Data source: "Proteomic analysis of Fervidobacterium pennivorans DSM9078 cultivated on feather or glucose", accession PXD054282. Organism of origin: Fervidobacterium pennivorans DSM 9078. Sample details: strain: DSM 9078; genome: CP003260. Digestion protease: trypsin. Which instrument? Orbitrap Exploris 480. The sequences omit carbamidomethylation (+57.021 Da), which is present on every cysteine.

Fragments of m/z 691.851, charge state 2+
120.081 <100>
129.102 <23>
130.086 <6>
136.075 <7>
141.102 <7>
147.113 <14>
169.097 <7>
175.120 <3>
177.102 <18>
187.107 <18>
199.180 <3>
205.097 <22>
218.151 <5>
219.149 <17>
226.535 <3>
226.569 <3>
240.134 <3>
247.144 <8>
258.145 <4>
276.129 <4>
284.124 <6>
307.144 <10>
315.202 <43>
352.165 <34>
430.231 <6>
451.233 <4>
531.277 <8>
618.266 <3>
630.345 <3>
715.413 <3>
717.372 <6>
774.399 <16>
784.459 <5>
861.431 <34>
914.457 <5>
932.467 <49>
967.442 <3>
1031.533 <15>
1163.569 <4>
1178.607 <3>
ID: GFFVASGSVTDPAK
Probability: 0.99
PTMs: none | Theoretical neutral mass: 1381.6878 Da | Intensity explained: 90% | Bond coverage: 12 of 13 | Protein match: Probable cell division protein WhiA (whiA, H9UDE8) | Location: 122-135 | Organism: Fervidobacterium pennivorans
Identified fragments:
ion	m/z
immonium F	120.081
y1-H2O	129.102
y1-NH3	130.086
PA-CO internal	141.102
y1	147.113
PA internal	169.097
a2	177.102
SV internal	187.107
b2	205.097
y2	218.151
FV-CO internal	219.149
VAS-H2O internal	240.134
FV internal	247.144
VAS internal	258.145
DPA internal	284.124
y3	315.202
b3	352.165
y4	430.231
b4	451.233
y5	531.277
y6	630.345
y7	717.372
y8	774.399
y9	861.431
y10-H2O	914.457
y10	932.467
y11	1031.533
y12	1178.607